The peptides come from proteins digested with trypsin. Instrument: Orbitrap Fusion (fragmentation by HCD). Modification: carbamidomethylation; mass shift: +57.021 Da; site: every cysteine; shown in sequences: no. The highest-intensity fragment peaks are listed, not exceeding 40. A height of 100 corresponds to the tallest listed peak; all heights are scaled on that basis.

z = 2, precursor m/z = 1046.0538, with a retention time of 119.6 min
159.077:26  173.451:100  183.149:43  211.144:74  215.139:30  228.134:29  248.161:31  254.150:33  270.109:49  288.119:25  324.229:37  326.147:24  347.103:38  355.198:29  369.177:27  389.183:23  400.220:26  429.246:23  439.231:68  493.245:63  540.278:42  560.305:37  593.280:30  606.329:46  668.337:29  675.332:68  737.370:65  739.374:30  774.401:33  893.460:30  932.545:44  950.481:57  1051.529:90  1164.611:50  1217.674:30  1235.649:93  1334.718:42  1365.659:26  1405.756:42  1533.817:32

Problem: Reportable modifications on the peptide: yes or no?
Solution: Negative.

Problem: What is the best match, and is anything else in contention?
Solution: GAGTGLTGAAVAITGGVMLNMTK, probability 99%

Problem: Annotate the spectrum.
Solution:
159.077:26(int GT)  173.451:100(n/a)  183.149:43(n/a)  211.144:74(n/a)  215.139:30(int LT)  228.134:29(int LN)  248.161:31(y2)  254.150:33(n/a)  270.109:49(n/a)  288.119:25(n/a)  324.229:37(n/a)  326.147:24(b5-H2O)  347.103:38(n/a)  355.198:29(n/a)  369.177:27(n/a)  389.183:23(n/a)  400.220:26(n/a)  429.246:23(n/a)  439.231:68(b6-H2O)  493.245:63(y4)  540.278:42(b7-H2O)  560.305:37(n/a)  593.280:30(n/a)  606.329:46(y5)  668.337:29(b9-H2O)  675.332:68(n/a)  737.370:65(y6)  739.374:30(b10-H2O)  774.401:33(n/a)  893.460:30(y8)  932.545:44(n/a)  950.481:57(y9)  1051.529:90(y10)  1164.611:50(y11)  1217.674:30(n/a)  1235.649:93(y12)  1334.718:42(y13)  1365.659:26(n/a)  1405.756:42(y14)  1533.817:32(y16)

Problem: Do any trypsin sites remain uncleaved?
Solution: None present.

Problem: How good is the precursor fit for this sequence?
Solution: A theoretical m/z of 1046.0505 puts the error at +3.2 ppm.

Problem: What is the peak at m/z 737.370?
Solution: It is y6 at m/z 737.370: the last 6 residues (MLNMTK), charge 1+.